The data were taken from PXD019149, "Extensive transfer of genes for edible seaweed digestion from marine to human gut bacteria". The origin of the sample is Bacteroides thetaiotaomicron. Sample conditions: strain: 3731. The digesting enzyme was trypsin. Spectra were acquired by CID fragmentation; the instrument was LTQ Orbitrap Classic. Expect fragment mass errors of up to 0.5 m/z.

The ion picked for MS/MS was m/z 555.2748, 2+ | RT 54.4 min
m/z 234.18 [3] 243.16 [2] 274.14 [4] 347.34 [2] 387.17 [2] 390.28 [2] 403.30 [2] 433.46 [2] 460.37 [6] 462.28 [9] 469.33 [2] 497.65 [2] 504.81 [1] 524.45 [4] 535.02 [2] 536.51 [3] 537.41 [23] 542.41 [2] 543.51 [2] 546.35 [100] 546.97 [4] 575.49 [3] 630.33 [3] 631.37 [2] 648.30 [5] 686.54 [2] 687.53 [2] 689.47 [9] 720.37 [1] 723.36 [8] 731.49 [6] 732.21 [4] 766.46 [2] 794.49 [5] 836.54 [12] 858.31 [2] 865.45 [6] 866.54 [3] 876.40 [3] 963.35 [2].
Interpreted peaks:
234.18  y2
462.28  y4
575.49  y5
689.47  y6
836.54  y7
274.14  b3
648.30  b6
876.40  b8
460.37  y8-H2O++
630.33  b6-H2O
546.35  p-H2O++
Peptide call: DGTFNIDLSK
Reliability: secure, 99%
Mods: none
Molecular formula: C48H76N12O18
Share of listed intensity explained: 62%
Backbone bonds with an ion: 5 of 9